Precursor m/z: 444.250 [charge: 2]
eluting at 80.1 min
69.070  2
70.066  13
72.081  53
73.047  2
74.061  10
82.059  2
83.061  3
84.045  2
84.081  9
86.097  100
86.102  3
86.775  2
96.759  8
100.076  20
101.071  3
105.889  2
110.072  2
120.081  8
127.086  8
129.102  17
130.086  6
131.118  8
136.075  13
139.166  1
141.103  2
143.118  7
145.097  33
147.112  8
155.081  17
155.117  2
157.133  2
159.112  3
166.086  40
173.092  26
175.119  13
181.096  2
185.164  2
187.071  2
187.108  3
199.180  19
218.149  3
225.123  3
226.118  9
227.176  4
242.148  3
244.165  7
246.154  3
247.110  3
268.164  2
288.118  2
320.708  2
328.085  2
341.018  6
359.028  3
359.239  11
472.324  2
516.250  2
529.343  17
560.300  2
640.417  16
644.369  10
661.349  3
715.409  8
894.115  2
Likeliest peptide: ATADGLIAR - secure, 99%
PTMs: none | Backbone bonds with an ion: 7 of 8 | From protein: Neutral alpha-glucosidase AB (TRIADDRAFT_37096, B3RJS4) | Position in protein: 584-592 | Neutral mass: 886.485 Da
Peak identities:
69.070  2 ?
70.066  13 ?
72.081  53 ?
73.047  2 ?
74.061  10 imm T
82.059  2 ?
83.061  3 ?
84.045  2 ?
84.081  9 ?
86.097  100 imm L/I
86.102  3 ?
86.775  2 ?
96.759  8 ?
100.076  20 ?
101.071  3 ?
105.889  2 ?
110.072  2 ?
120.081  8 ?
127.086  8 ?
129.102  17 ?
130.086  6 ?
131.118  8 ?
136.075  13 ?
139.166  1 ?
141.103  2 ?
143.118  7 ?
145.097  33 a2
147.112  8 ?
155.081  17 b2-H2O
155.117  2 ?
157.133  2 ?
159.112  3 ?
166.086  40 ?
173.092  26 b2
175.119  13 y1
181.096  2 ?
185.164  2 ?
187.071  2 int AD
187.108  3 ?
199.180  19 int LI-CO
218.149  3 ?
225.123  3 ?
226.118  9 b3-H2O
227.176  4 int LI
242.148  3 ?
244.165  7 ?
246.154  3 y2
247.110  3 ?
268.164  2 ?
288.118  2 int TAD
320.708  2 ?
328.085  2 ?
341.018  6 ?
359.028  3 ?
359.239  11 y3
472.324  2 y4
516.250  2 ?
529.343  17 y5
560.300  2 ?
640.417  16 ?
644.369  10 y6
661.349  3 ?
715.409  8 y7
894.115  2 ?

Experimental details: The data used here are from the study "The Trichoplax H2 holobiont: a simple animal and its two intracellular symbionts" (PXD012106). Organism(s): Trichoplax sp. H2. Conditions of this sample: material: whole animals. Proteins were proteolysed with trypsin. Data were collected with HCD fragmentation on Q Exactive.